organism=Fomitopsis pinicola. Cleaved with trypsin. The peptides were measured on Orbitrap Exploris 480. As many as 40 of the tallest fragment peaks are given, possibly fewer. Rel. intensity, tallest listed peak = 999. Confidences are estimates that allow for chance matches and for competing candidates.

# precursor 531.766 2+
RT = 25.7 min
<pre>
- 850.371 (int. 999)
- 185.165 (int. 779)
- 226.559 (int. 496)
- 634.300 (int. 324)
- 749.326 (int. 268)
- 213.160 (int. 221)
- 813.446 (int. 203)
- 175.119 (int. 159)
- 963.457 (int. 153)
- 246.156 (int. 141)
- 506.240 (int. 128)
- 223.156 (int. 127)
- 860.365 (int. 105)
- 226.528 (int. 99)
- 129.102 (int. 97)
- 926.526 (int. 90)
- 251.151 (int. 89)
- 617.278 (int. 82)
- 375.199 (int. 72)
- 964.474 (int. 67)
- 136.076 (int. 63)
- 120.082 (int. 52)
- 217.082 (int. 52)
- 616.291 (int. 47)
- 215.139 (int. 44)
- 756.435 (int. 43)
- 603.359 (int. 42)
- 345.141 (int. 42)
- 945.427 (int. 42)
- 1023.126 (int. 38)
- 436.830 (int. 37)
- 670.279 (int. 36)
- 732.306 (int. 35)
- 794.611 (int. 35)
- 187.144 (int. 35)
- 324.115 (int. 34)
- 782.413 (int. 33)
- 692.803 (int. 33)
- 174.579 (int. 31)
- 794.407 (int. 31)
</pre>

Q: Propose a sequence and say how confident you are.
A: VLTDQMEAR [confident, 99%]

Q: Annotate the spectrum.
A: 175.119 (y1), 246.156 (y2), 375.199 (y3), 506.240 (y4), 634.300 (y5), 749.326 (y6), 850.371 (y7), 963.457 (y8), 213.160 (b2), 616.291 (y5-H2O), 617.278 (y5-NH3), 732.306 (y6-NH3), 185.165 (a2), 187.144 (LT-CO internal), 215.139 (LT internal), 217.082 (TD internal), 345.141 (TDQ internal)

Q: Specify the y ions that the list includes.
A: y1, y2, y3, y4, y5, y6, y7 and y8.